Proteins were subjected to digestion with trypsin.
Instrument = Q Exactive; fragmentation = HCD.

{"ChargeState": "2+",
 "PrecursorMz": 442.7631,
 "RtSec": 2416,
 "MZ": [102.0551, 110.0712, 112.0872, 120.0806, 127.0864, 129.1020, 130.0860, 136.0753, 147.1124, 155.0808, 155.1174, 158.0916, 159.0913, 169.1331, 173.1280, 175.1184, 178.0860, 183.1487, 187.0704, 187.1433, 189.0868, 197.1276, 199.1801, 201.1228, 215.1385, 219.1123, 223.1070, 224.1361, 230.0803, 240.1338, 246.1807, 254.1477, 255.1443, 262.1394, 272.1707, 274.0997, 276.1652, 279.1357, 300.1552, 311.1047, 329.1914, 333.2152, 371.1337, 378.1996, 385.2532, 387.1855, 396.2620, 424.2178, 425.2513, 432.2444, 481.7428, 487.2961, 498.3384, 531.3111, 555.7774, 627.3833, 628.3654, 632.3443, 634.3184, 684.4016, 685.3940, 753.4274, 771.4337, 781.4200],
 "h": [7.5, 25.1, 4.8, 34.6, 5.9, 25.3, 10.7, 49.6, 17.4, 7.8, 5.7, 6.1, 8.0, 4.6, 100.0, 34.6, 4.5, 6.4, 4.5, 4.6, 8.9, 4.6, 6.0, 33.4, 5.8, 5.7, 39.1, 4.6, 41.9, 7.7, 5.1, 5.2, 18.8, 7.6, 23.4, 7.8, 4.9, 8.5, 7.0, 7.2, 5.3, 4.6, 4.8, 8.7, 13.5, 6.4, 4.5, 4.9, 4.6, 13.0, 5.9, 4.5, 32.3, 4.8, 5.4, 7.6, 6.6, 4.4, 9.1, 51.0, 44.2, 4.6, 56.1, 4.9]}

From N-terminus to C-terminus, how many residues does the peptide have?
It contains 8 residues.

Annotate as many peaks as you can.
175.1184 -> y_1 +R, 272.1707 -> y_2 +P, 385.2532 -> y_3 +I, 498.3384 -> y_4 +I, 627.3833 -> y_5 +E, 684.4016 -> y_6 +G, 771.4337 -> y_7 +S, 201.1228 -> b_2 +LS, 387.1855 -> b_4 +GE, 158.0916 -> y_1-NH3, 255.1443 -> y_2-NH3, 753.4274 -> y_7-H2O, 240.1338 -> b_3-H2O, 173.1280 -> a_2, 187.0704 -> int GE, 300.1552 -> int GEI, 102.0551 -> imm. E, 112.0872 -> imm. R-NH3

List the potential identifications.
  LSGEIIPR (firm)

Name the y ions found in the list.
y1, y2, y3, y4, y5, y6 and y7.

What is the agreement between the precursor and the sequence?
A theoretical m/z of 442.7636 puts the error at -1.2 ppm.